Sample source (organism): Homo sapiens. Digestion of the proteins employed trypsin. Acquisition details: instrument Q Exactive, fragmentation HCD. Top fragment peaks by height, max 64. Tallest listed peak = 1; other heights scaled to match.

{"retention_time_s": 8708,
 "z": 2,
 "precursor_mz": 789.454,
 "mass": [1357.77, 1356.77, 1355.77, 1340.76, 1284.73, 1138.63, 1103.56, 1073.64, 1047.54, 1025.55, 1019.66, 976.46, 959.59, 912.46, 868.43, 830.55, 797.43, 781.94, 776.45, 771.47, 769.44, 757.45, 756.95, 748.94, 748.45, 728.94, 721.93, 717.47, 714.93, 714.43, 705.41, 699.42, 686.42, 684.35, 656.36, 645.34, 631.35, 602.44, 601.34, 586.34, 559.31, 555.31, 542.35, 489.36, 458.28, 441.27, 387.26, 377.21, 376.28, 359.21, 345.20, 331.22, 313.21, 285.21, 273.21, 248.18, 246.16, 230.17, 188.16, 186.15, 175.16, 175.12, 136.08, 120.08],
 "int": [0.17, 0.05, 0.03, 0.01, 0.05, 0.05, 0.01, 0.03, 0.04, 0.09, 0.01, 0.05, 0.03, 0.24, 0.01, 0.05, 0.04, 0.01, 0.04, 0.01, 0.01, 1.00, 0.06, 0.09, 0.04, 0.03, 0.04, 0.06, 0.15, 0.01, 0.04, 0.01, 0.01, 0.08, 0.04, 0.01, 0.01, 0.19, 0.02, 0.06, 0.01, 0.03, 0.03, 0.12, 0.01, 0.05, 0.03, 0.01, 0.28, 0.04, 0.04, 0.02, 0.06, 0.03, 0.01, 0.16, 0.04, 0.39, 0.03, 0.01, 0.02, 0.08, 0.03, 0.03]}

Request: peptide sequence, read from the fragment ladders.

The uncharged mass of the precursor at m/z 789.454 (2+) is 1576.893 Da.

Starting from water plus a proton (19.018), the y series reads from the C-terminus:
y1 376.28: +357.26 = K(+229.16)
y2 489.36: +113.08 = L/I
y3 602.44: +113.08 = L/I
y4 717.47: +115.03 = D
y5 830.55: +113.08 = L/I
y6 959.59: +129.04 = E
y7 1073.64: +114.05 = N
The whole peptide (MH+) lies 504.26 above the last y ion, matching perhaps M(+15.99) + Q, after taking off the terminal +229.16 (order unknown)

Starting from a proton (1.007), the b series reads from the N-terminus:
b1 377.21: +376.20 = M(+15.99) with the terminal +229.16
b 976.46: +599.25 = a gap that this step does not resolve
Spacing between the final b ion and MH+ minus water: 583.43 = a gap that this step does not resolve

Across the two ladders, b 377.21 to the complement of y 1073.64: 128.06 = Q

Calculated mass 1576.890 Da; matched peptide (+229.16)-M(+15.99)QNELDILK(+229.16). The masses do not tell L from I, so that choice is not read from the ladders.

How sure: 99%
Peak identities:
m/z 376.28: y1
m/z 489.36: y2
m/z 602.44: y3
m/z 717.47: y4
m/z 830.55: y5
m/z 959.59: y6
m/z 1073.64: y7
m/z 377.21: b1
m/z 976.46: b6
m/z 441.27: b2-CH4SO
m/z 555.31: b3-CH4SO
m/z 684.35: b4-CH4SO
m/z 797.43: b5-CH4SO
m/z 912.46: b6-CH4SO
m/z 1025.55: b7-CH4SO
m/z 1138.63: b8-CH4SO
m/z 757.45: precursor-CH4SO++
m/z 230.17: tag ion